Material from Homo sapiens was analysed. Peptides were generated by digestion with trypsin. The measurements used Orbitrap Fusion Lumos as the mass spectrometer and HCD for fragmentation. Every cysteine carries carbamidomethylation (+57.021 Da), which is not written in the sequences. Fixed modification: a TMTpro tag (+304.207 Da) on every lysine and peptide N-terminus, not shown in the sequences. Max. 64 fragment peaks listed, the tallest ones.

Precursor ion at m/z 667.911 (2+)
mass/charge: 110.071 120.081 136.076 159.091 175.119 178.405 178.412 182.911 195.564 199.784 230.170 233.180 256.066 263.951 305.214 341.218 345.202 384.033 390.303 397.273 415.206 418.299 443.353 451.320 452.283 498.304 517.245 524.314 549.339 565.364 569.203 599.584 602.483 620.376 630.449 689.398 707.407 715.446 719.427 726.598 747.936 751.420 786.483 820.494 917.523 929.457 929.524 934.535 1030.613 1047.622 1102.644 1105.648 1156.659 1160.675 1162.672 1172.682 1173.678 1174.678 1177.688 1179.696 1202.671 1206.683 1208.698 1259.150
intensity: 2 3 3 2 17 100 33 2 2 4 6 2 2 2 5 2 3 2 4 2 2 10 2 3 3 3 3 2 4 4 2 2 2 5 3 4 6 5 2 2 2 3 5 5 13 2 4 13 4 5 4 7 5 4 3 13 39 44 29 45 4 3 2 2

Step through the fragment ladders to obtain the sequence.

Converting the precursor at m/z 667.911 (2+) to neutral mass gives 1333.807 Da.

From a start of water plus a proton (19.018), the y ions read from the C-terminal end:
y1 175.119: +156.101 = R
y 715.446: +540.327 = residues not identified by this step
y 786.483: +71.037 = A
y 917.523: +131.040 = M
From the last y ion up to MH+: 417.29 = L/I with the terminal +304.21

In the b series, reading runs from the N-terminus and begins at a proton (1.007):
b1 418.299: +417.292 = L/I with the terminal +304.21
b2 549.339: +131.040 = M
b3 620.376: +71.037 = A
b4 707.407: +87.031 = S
b5 820.494: +113.087 = L/I
b6 934.535: +114.041 = N
b7 1047.622: +113.087 = L/I
Gap between the last b ion and the whole peptide (MH+, less water): 269.18 = a gap that may be L/I + R (this step gives no order)

Between the cleavages of b 1047.622 and y 175.119, by the precursor mass: 113.08 = L/I

Peptide match IMASLNLLR; calc. mass 1333.808 Da. Note that the steps do not separate L from I.

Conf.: very strong
Peak assignments: 175.119 [y1]; 917.523 [y8]; 934.535 [b6]; 418.299 [b1]; 707.407 [b4]; 305.214 [whole tag]; 786.483 [y7]; 1047.622 [b7]; 620.376 [b3]; 715.446 [y6]; 820.494 [b5]; 689.398 [b4-H2O]; 549.339 [b2]; 390.303 [a1]; 498.304 [y4-NH3]